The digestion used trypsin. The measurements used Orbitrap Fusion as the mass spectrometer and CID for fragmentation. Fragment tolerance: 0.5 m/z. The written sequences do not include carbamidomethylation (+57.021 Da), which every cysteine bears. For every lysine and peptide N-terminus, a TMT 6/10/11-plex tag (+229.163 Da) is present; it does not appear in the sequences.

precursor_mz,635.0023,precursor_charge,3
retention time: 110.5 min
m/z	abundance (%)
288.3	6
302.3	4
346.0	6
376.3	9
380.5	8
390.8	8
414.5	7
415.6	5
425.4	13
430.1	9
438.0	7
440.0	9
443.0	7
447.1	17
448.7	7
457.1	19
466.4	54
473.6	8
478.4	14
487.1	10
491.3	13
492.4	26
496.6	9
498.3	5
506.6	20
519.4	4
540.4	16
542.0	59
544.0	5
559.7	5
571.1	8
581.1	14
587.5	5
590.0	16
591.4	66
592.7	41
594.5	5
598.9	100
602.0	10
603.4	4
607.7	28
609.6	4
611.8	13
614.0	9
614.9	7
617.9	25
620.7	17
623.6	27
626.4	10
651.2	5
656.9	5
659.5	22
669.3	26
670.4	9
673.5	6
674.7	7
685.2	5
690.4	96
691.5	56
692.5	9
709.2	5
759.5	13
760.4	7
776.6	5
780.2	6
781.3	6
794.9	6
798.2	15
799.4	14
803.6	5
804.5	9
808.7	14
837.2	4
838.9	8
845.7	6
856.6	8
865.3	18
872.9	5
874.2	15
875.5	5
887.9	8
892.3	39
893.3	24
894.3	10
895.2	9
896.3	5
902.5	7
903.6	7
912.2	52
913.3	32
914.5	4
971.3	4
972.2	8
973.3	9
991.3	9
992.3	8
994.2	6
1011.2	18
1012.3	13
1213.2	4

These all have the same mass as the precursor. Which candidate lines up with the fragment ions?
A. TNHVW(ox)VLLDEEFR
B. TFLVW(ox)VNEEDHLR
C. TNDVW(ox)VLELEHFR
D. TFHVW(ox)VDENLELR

B, which is TFLVW(ox)VNEEDHLR.

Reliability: probable
Peak identities:
mz,ion
288.3,y(2)
425.4,y(3)
457.1,y(7)²⁺
478.4,b(2)
496.6,b(6)²⁺
506.6,y(8)²⁺
540.4,y(4)
591.4,b(3)
607.7,y(9)²⁺
617.9,b(8)²⁺
656.9,y(10)²⁺
669.3,y(5)
670.4,y(5) M+1
690.4,b(4)
691.5,b(4) M+1
798.2,y(6)
808.7,b(11)²⁺
865.3,b(12)²⁺
892.3,b(5)
893.3,b(5) M+1
912.2,y(7)
913.3,y(7) M+1